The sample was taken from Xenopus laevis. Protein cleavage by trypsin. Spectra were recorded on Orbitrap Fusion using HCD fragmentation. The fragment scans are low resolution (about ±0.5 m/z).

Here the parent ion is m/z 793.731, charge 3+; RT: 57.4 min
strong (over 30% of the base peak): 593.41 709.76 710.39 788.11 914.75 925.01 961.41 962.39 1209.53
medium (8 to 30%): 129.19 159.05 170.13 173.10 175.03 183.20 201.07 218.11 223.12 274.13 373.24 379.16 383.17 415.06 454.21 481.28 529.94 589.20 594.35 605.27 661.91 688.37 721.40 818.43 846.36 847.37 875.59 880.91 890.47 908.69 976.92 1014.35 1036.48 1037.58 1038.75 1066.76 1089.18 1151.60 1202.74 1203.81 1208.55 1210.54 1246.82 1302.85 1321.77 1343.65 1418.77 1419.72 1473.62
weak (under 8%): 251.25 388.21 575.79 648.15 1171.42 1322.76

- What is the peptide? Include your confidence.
    RMATEVSADPLGDEWKGYVVR (prob. 0.98)

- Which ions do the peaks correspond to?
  {"imm(W)": 159.05, "y1": 175.03, "y2": 274.13, "y3": 373.24, "b7(2+)": 388.21, "y7(2+)": 454.21, "b9(2+)": 481.28, "b10(2+)": 529.94, "b5": 589.20, "y5": 593.41, "y10(2+)": 605.27, "b6": 688.37, "y12(2+)": 709.76, "y6": 721.40, "a8": 818.43, "b8 or y15(2+)": 846.36, "y7-NH3": 890.47, "b9": 961.41, "y8": 1036.48, "y9": 1151.60, "b11": 1171.42, "y10": 1208.55, "y11": 1321.77, "y11 13C": 1322.76, "b13": 1343.65, "y12": 1418.77}

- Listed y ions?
  y1, y2, y3, y5, y6, y7, y8, y9, y10, y11 and y12.

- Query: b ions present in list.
  b5, b6, b7, b9, b10, b11 and b13.

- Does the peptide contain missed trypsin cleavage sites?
  The chain stayed uncut after R1 and K16, which makes 2.